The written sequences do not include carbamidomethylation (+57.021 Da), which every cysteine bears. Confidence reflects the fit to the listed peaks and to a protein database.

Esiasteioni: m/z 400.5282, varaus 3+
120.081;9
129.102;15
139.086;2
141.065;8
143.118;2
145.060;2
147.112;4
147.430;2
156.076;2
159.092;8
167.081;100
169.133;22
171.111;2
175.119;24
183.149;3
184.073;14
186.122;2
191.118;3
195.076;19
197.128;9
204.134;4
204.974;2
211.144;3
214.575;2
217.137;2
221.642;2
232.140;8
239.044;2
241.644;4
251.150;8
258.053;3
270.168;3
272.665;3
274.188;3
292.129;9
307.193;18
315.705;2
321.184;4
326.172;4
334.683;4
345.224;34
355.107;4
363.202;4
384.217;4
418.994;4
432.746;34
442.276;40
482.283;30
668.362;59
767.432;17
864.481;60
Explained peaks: b2-H3PO4 at 141.065, AV-CO internal at 143.118, immonium W at 159.092, PV-CO internal at 169.133, AV internal at 171.111, y1 at 175.119, PV internal at 197.128, b2 at 239.044, y4++ at 241.644, y2 at 274.188, y8+++ at 321.184, y5-NH3++ at 326.172, y5++ at 334.683, y3 at 345.224, y6++ at 384.217, y7++ at 432.746, y4 at 482.283, y5 at 668.362, y6 at 767.432, y7 at 864.481
Proposed peptide: AS[+79.9663]PPVWHAVR
Assignment confidence: very high
Elemental formula: C52H79N16O15P | Calculated monoisotopic mass: 1198.5648 Da | Precursor mass error: -1.7 ppm | Explained intensity: 53% | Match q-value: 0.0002 | From protein: EZH inhibitory protein (EZHIP, Q86X51) | Protein's organism: Homo sapiens

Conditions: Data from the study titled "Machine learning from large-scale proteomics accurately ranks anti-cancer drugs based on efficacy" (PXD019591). Sample origin: Homo sapiens. Experimental condition: material: cancer cell line. Protease: trypsin. Instrument = Q Exactive Plus.